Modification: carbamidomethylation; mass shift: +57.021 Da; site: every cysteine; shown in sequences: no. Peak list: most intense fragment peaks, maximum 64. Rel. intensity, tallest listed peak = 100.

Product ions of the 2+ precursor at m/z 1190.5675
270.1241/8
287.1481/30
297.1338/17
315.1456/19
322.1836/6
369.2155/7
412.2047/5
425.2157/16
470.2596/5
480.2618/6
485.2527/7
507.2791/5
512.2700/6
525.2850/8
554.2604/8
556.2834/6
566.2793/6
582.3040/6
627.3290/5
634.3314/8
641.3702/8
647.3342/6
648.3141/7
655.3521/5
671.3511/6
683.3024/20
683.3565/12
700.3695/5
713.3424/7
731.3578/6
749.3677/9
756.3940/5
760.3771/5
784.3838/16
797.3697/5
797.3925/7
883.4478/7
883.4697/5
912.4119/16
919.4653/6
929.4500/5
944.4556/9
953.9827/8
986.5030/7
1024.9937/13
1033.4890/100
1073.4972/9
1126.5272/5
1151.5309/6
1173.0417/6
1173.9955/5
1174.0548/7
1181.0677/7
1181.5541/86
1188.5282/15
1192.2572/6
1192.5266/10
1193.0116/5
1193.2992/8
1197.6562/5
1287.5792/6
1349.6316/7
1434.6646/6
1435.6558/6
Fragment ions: a2 (287.15); b2-H2O (297.13); b2 (315.15); int(PIGT) (369.22); b3 (412.20); y3 (425.22); int(PIGTT) (470.26); b4-H2O (507.28); b4 (525.29); y4 (554.26); b5 (582.30); y5 (683.30); b6 (683.36); b8-H2O (929.45); y17-NH3 2+ (1024.99); y17 2+ (1033.49); y18 2+ (1126.53); prec-H2O 2+ (1181.55)
Candidates:
#1 QWPIGTTYFVDEFIEEYSR - 0.99
Modified residues: none; Share of listed intensity explained: 53%; Bond coverage: 9 of 18; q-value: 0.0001; Neutral mass: 2379.120 Da; Order taken from the database: T7-I14, Y17-R19

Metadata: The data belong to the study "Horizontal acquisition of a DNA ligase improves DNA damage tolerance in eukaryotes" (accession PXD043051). The sample analysed here came from Adineta vaga. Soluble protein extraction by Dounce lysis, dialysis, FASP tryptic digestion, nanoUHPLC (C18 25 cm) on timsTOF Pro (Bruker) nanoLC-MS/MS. The sample: material: whole animal soluble protein extract. Proteolytic enzyme: trypsin. Acquisition instrument: timsTOF Pro.